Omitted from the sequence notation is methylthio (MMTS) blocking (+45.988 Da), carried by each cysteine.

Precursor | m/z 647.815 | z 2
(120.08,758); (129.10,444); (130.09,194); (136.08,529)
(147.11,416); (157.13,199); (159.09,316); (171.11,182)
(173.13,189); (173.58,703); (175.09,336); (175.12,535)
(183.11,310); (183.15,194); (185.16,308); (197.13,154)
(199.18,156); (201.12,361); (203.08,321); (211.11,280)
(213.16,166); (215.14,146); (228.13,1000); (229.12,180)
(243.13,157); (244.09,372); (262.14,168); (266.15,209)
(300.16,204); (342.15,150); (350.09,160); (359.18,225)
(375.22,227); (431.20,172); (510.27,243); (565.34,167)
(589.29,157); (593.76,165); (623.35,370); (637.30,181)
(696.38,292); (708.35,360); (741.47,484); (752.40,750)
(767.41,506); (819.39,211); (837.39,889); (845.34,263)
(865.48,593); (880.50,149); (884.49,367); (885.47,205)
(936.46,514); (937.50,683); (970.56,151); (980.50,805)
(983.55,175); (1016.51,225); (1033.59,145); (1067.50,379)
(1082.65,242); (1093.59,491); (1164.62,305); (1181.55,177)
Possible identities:
* LNMVEACLLDK [near certain]
Mods: only the fixed ones | Intensity explained: 29% | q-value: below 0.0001 | Source protein: Gamma-interferon-inducible lysosomal thiol reductase (Ifi30, Q9ESY9) | Residues: 123-133
Ions assigned: 129.10: y_1-H2O; 130.09: y_1-NH3; 147.11: y_1; 211.11: b_2-NH3; 228.13: b_2; 262.14: y_2; 300.16: VEA internal; 342.15: b_3-NH3; 350.09: EAC internal; 359.18: b_3; 375.22: y_3; 431.20: MVEA internal; 637.30: y_5; 708.35: y_6; 837.39: y_7; 936.46: y_8; 1067.50: y_9; 1181.55: y_10

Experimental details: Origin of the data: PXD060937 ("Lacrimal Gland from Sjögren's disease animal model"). Biological source: Mus musculus. Lacrimal glands lysed in 8 M urea buffer, sonicated; 200 µg protein digested with trypsin/Lys-C on S-Trap; nanoLC (C18, 120 min gradient) on Orbitrap Fusion, DDA top-20 HCD, label-free quantitation. Protease used: trypsin. The instrument was Orbitrap Fusion ETD, and the fragmentation method was HCD.